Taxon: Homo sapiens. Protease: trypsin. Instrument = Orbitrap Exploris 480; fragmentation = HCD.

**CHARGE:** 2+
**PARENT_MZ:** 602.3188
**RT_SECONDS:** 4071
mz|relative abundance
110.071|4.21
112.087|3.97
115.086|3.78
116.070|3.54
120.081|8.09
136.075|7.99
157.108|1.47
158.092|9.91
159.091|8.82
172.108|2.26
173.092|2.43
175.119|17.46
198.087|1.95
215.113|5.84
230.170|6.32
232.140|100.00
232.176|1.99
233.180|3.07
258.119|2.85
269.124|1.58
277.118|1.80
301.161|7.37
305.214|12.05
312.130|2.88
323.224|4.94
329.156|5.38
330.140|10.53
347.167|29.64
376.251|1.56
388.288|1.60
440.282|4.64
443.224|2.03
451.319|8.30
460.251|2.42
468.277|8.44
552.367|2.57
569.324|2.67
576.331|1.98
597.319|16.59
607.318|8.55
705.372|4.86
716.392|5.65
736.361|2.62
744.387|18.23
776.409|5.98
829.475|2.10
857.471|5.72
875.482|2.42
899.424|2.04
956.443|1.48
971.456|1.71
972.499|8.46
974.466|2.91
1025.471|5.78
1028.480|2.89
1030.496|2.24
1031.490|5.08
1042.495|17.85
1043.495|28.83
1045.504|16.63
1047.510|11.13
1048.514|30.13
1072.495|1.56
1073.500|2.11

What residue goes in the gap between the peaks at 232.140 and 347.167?
A gap of 115.027 fits asparagine (N) with deamidation, residue mass 115.027.

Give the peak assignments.
112.087 imm R-NH3
120.081 imm F
136.075 imm Y
157.108 y_1-H2O
158.092 y_1-NH3
175.119 y_1
215.113 y_2-NH3
232.140 y_2
277.118 internal EF
305.214 intact tag
329.156 y_3-H2O
330.140 y_3-NH3
347.167 y_3
440.282 a_1
443.224 y_4-NH3
460.251 y_4
468.277 b_1
569.324 a_2
597.319 b_2
607.318 y_5
716.392 a_3
736.361 y_6
744.387 b_3
829.475 a_4
857.471 b_4
972.499 b_5

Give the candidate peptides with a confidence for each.
[TMTpro]-YEFLN[Deamidated]GR, very high

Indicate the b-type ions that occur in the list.
b1, b2, b3, b4 and b5.